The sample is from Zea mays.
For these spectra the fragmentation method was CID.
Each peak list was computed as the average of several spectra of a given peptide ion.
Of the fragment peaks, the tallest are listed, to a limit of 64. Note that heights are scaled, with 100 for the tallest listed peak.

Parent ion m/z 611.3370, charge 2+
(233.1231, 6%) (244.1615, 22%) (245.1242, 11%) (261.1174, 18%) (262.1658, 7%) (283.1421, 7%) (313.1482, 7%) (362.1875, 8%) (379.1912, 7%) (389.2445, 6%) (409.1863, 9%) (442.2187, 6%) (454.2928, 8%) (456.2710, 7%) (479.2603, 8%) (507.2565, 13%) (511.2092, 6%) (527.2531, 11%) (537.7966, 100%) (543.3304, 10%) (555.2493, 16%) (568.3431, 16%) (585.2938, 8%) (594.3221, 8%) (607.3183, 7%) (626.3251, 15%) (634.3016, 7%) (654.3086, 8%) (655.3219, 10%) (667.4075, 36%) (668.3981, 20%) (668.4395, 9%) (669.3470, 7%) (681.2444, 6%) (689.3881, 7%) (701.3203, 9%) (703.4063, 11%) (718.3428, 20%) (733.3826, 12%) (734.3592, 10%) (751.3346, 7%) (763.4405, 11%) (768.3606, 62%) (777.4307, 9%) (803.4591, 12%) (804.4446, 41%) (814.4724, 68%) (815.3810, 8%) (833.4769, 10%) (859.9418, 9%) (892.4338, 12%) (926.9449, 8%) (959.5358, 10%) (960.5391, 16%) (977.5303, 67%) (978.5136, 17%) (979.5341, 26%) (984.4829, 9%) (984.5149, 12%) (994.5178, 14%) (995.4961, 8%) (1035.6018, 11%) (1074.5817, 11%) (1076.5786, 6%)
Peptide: FPYFVNPLPK - very strong, 99%
PTMs: none
Calculated monoisotopic mass: 1220.6594 Da
Peak identities: [(233.1231, "internal PY-CO"), (244.1615, "y2"), (245.1242, "b2"), (261.1174, "internal PY"), (454.2928, "y4"), (507.2565, "internal PYFV"), (527.2531, "a4"), (537.7966, "y9²⁺"), (555.2493, "b4"), (568.3431, "y5"), (626.3251, "a5"), (654.3086, "b5"), (667.4075, "y6"), (718.3428, "internal PYFVNP"), (751.3346, "b6-NH3"), (768.3606, "b6"), (814.4724, "y7"), (977.5303, "y8"), (978.5136, "b8"), (1074.5817, "y9")]